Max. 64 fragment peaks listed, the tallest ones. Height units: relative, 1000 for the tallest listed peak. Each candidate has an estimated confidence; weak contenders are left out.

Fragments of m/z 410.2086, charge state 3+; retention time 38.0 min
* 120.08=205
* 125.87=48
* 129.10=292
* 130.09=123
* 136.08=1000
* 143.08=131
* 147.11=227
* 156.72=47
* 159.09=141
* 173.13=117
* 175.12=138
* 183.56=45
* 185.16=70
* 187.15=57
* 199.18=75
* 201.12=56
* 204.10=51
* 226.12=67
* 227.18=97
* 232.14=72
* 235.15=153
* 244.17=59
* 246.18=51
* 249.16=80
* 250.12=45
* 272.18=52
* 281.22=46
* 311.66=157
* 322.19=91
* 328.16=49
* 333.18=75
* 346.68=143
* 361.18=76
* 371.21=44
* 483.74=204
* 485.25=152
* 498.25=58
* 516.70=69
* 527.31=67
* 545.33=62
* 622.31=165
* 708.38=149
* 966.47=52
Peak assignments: {"y1 +R": 175.12, "y2 +F": 322.19, "y3 +Y": 485.25, "y4 +H": 622.31, "y4++": 311.66, "y8++": 483.74, "a2": 235.15, "internal SI-CO": 173.13, "internal SI": 201.12, "imm. F": 120.08, "imm. Y": 136.08}
Rank 1: YVSGSIHYFR [confident, 99%]
Calculated mass: 1227.6037 Da; Precursor mass error: +0.3 ppm; Intensity explained: 47%; Bond coverage: 5 of 9; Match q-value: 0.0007; Observed mass: 1227.604 Da; Order not fixed by the main ion series: Y1-V2, S3-I6

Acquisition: For digestion, trypsin was used. Data acquired on Q Exactive HF.